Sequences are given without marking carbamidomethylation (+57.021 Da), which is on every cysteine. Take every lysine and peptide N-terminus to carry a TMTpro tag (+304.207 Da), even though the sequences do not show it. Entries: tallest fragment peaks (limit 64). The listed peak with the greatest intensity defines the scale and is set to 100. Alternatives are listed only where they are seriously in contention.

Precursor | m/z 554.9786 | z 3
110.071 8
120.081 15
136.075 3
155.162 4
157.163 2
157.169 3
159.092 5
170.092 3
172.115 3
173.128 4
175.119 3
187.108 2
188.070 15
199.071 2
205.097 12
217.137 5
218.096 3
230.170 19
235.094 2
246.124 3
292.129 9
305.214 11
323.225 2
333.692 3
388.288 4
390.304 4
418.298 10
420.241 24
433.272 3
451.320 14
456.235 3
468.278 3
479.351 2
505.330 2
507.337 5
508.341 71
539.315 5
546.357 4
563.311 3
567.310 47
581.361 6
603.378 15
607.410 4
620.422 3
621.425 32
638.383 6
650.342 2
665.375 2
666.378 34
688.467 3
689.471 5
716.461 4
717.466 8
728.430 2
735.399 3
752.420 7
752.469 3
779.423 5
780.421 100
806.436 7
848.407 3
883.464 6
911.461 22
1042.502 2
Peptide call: DFVNMMLGK
Certainty: firm
Competing matches: nothing close
Modifications: only the fixed ones
Chemical formula: C62[13C]14H125N13[15N]4O19S2
Theoretical neutral mass: 1661.9130 Da
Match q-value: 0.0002
From protein: Allograft inflammatory factor 1-like (AIF1L, Q9BQI0)
Location: 107-115
Neutral mass: 1661.914 Da
Order taken from the database: none
Fragment assignments: 120.081 = imm(F), 305.214 = whole tag, 420.241 = b1, 451.320 = y1, 508.341 = y2, 539.315 = a2, 567.310 = b2, 621.425 = y3, 638.383 = a3, 666.378 = b3, 752.469 = y4, 780.421 = b4, 883.464 = a5, 911.461 = b5, 1042.502 = b6

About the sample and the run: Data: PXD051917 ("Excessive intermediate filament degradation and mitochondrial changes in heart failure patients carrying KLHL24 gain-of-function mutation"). The sample was obtained from Homo sapiens. Proteins were proteolysed with trypsin. The spectra come from Orbitrap Exploris 480, and fragmentation was by HCD.